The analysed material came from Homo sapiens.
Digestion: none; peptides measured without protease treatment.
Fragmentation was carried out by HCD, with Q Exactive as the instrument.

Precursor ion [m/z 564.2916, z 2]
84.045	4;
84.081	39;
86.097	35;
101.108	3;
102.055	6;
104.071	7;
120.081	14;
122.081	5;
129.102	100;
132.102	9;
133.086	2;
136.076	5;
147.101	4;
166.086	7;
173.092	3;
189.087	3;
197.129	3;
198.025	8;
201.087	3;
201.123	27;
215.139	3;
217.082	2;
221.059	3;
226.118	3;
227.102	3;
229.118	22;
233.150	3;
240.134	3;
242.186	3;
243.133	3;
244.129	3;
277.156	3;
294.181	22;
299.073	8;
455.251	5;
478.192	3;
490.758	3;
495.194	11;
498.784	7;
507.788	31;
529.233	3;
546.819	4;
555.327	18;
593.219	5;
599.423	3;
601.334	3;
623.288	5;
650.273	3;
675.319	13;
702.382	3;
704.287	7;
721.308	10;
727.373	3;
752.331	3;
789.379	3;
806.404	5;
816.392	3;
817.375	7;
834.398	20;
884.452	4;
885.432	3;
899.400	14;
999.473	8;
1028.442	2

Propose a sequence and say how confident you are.
1) KDYENAIKF - 0.99

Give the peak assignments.
y1 at 166.086, y2 at 294.181, y7 at 884.452, y8 at 999.473, b2 at 244.129, b5 at 650.273, b6 at 721.308, b7 at 834.398, y2-NH3 at 277.156, b2-H2O at 226.118, b2-NH3 at 227.102, b6-NH3 at 704.287, b7-H2O at 816.392, b7-NH3 at 817.375, a1 at 101.108, a7 at 806.404, internal YENA at 478.192, E-H2O immonium at 84.045, K-NH3 immonium at 84.081, L/I immonium at 86.097, E immonium at 102.055, F immonium at 120.081, Y immonium at 136.076

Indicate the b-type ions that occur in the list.
b2, b5, b6 and b7.

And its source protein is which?
Serine/threonine-protein phosphatase 5 (PPP5C, P53041), residues 42 to 50.